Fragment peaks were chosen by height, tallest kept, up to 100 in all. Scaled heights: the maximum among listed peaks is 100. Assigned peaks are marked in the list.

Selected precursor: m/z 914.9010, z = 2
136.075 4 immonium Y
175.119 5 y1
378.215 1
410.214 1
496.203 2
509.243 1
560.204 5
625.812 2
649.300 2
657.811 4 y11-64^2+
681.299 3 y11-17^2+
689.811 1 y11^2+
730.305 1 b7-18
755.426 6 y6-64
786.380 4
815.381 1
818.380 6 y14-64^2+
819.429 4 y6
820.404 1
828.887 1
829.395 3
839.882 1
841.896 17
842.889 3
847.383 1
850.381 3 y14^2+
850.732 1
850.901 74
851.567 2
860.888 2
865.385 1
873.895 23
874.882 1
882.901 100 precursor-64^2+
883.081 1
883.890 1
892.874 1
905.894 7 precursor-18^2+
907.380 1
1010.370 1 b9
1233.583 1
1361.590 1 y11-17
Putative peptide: EGYTPAEM[+15.9949]DQVM[+15.9949]NRR (confidence 0.90)
Modified residues: oxidation on M8 and oxidation on M12; Chemical formula: C73H117N23O28S2; Monoisotopic mass: 1827.7880 Da; Backbone bonds with an ion: 4 of 14; Neutral mass: 1827.787 Da; Stretches of unproven order: G2-T4, P5-D9, Q10-R14

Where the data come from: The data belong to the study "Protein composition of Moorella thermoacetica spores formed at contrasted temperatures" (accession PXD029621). Taxonomy: Moorella thermoacetica ATCC 39073. Conditions of this sample: strain: ATCC 39073; material: spores; treatment: sporulation at 55 °C; medium: meat liver agar; extract: total spore protein extract. Protease used: trypsin. Spectra from Exactive Plus, fragmentation method HCD.